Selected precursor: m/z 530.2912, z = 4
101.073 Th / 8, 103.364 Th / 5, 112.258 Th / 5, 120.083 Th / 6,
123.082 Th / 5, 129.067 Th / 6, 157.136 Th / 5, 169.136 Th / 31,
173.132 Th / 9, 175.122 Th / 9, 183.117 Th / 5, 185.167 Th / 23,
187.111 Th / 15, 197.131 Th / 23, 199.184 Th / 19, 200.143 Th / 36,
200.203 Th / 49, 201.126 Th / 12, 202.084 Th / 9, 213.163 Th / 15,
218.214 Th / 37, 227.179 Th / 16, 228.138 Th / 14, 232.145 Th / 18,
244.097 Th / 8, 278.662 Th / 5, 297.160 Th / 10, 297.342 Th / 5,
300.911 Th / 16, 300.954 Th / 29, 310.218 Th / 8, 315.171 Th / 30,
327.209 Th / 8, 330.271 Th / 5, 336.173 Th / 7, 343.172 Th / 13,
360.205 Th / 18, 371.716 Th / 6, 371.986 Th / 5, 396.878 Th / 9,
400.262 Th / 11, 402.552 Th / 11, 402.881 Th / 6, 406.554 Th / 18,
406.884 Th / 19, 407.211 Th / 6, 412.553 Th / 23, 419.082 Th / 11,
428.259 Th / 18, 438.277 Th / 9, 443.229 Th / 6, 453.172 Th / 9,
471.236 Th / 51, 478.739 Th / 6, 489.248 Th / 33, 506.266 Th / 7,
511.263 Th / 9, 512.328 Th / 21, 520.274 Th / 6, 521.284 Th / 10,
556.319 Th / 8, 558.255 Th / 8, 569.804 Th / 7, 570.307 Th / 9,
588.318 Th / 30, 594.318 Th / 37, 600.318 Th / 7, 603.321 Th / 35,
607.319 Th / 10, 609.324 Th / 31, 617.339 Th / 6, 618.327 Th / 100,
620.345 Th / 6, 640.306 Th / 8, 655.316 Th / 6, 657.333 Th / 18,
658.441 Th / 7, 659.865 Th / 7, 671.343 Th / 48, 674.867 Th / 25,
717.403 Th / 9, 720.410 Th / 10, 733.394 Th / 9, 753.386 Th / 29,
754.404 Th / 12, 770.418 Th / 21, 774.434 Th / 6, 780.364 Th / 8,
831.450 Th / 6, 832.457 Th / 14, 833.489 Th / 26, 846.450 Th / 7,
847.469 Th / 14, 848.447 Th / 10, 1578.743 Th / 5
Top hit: no confident match
Observed mass: 2117.136 Da

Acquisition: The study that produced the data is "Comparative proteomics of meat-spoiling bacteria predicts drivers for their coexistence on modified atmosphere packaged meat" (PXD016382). Conditions of this sample: material: bacterial cells; medium: meat simulation medium; time: exponential growth phase. Peptides were generated by digestion with trypsin. How were the spectra acquired? On Q Exactive HF-X, using HCD.